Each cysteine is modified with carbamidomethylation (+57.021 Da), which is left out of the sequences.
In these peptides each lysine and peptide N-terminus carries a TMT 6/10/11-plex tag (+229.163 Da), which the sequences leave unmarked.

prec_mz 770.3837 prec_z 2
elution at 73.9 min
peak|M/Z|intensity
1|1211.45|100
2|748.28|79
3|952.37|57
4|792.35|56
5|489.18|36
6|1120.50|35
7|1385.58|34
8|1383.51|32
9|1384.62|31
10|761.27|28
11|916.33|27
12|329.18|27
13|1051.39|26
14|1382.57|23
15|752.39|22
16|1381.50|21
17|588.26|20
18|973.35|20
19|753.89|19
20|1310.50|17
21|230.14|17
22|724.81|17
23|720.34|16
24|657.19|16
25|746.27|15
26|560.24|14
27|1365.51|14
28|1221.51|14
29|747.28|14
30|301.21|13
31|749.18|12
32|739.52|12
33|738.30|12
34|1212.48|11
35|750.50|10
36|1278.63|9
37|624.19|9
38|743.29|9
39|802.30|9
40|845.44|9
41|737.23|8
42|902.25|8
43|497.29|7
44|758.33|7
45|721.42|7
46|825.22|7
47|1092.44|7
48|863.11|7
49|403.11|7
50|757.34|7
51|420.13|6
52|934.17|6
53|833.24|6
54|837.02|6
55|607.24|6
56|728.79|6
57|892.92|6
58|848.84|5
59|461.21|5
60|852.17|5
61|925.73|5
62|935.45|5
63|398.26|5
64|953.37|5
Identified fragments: y4 = 420.13, y6 +GF = 624.19, y8 +PA = 792.35, y9 +C = 952.37, y10 +V = 1051.39, y11 +C = 1211.45, b1 +V = 329.18, b2 +C = 489.18, b3 +V = 588.26, b4 +C = 748.28, b5 +P = 845.44, b6 +A = 916.33, b7 +G = 973.35, b8 +F = 1120.50, b9 +T = 1221.51, b10 +G = 1278.63, b11 +S = 1365.51, y4-NH3 = 403.11, y6-NH3 = 607.24, y9-NH3 = 935.45, a1 = 301.21, a2 = 461.21, a3 = 560.24, a4 = 720.34, a8 = 1092.44, p-H2O²⁺ = 761.27, b4 isotope = 749.18, y9 isotope = 953.37, y11 isotope = 1212.48
Top candidate: VCVCPAGFTGSR, confident
Modifications: only the fixed ones
Formula: C62[13C]4H107N18[15N]O19S2
Calculated monoisotopic mass: 1538.7537 Da
Error: -0.5 ppm
Intensity explained: 61%
Cleavages seen: 11 of 11
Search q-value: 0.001
Protein: Basement membrane-specific heparan sulfate proteoglycan core protein (HSPG2, P98160)
Taxon: Homo sapiens
Residues the ladder does not order: none

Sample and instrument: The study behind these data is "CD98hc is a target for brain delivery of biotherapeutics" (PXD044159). The biological material was derived from Homo sapiens. Enzyme used for proteolysis: trypsin. Peptides were fragmented with CID and the spectra were recorded on Orbitrap Fusion. Low-resolution MS/MS; allow 0.5 m/z on fragment masses.